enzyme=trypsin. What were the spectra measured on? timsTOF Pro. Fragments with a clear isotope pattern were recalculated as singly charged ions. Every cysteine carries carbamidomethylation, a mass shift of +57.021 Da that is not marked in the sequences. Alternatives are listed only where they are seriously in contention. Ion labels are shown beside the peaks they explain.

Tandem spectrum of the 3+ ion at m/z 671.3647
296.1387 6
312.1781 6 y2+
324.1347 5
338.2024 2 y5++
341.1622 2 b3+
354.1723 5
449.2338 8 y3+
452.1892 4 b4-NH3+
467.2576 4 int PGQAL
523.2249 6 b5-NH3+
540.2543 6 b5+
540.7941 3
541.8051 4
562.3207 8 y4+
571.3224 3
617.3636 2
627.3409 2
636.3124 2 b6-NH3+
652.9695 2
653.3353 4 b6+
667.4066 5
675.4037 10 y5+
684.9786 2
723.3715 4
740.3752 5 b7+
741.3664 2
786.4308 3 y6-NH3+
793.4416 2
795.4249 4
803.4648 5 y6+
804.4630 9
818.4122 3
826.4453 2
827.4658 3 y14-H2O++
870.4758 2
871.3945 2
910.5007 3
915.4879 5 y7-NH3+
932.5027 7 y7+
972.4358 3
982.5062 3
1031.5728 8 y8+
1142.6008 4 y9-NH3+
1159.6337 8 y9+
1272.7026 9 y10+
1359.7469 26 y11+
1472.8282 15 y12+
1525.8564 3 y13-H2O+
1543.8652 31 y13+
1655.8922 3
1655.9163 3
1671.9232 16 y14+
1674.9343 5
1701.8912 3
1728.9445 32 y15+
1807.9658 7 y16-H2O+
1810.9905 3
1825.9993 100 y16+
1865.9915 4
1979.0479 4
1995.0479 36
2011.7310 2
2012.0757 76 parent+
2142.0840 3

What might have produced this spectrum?
WPGQALSLQVEQLLHHR (99%)

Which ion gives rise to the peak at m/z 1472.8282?
Ion: y12+. m/z: 1472.8282. Corresponds to the last 12 residues (LSLQVEQLLHHR), charge 1+.

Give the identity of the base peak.
The annotation at m/z 1825.9993 is y16+, which stands for the last 16 residues (PGQALSLQVEQLLHHR), charge 1+.

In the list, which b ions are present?
b3, b5, b6 and b7.